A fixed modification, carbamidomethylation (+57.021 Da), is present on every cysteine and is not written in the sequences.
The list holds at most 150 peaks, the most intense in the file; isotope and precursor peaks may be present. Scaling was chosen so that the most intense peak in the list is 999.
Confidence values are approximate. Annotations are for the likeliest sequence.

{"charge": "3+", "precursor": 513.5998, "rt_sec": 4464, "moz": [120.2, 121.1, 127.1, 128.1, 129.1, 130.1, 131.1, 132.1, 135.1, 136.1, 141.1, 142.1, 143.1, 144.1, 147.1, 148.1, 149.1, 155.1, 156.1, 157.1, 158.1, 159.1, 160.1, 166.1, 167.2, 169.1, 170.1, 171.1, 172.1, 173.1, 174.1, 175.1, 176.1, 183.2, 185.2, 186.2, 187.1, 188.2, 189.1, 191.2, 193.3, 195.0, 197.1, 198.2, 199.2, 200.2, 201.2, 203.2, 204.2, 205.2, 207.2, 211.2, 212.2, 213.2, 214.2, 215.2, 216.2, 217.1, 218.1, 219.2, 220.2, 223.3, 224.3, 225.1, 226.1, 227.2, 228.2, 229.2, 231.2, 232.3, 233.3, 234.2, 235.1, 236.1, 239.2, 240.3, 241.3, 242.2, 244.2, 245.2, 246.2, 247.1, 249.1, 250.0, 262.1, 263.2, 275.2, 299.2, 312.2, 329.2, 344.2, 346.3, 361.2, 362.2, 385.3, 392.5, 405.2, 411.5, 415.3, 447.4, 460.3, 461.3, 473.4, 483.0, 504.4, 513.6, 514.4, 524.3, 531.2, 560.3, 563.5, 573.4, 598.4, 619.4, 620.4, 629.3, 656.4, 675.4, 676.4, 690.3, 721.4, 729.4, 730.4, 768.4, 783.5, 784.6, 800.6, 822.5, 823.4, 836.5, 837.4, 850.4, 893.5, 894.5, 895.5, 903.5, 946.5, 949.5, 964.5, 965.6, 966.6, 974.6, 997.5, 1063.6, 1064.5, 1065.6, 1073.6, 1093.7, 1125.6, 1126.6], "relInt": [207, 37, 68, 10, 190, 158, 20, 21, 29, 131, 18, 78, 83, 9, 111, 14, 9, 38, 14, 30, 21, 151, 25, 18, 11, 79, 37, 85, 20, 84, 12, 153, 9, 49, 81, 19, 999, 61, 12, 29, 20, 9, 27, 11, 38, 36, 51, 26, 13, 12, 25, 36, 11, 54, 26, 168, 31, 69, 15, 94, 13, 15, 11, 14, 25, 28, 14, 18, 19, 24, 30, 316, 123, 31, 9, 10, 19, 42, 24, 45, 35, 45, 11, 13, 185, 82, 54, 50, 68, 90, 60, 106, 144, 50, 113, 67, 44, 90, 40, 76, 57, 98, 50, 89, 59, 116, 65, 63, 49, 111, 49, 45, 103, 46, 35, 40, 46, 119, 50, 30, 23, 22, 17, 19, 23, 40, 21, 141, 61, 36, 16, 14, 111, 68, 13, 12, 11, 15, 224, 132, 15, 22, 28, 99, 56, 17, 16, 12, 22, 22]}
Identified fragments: 147.1 y(1) +K | 275.2 y(2) +K | 346.3 y(3) +A | 461.3 y(4) +D | 560.3 y(5) +V | 675.4 y(6) +D | 822.5 y(7) +F | 893.5 y(8) +A | 447.4 y(8)²⁺ | 964.5 y(9) +A | 483.0 y(9)²⁺ | 1063.6 y(10) +V | 215.2 b(2) +DV | 329.2 b(3) +N | 129.1 y(1)-H2O | 312.2 b(3)-NH3 | 629.3 b(6)-NH3 | 187.1 a(2) | 120.2 immonium F | 676.4 y(6)+i | 823.4 y(7)+i | 894.5 y(8)+i | 965.6 y(9)+i | 1064.5 y(10)+i
Proposed sequence: DVNFVAAFDVDAKK, probability 99%
Modified residues: none | Mass error: -0.1 ppm | Share of listed intensity explained: 39% | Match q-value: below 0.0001 | Source protein: Inositol-3-phosphate synthase (ino1, A0R7G6) | Taxon: Mycolicibacterium smegmatis | Measured neutral mass: 1537.778 Da | Order not shown by the fragments: D1-V2

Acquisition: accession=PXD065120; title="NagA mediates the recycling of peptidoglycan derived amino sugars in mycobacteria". The sample derives from Mycolicibacterium smegmatis. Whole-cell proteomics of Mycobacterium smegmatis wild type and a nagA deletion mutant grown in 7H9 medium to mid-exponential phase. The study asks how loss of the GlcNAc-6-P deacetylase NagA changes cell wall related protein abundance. Recorded for this sample: material: whole cells; medium: Middlebrook 7H9; time: mid-exponential phase (OD600 0.8); genotype: wild type. Proteins were subjected to digestion with trypsin. Instrument for these spectra: Orbitrap Fusion. The fragment scans are low resolution (about ±0.5 m/z).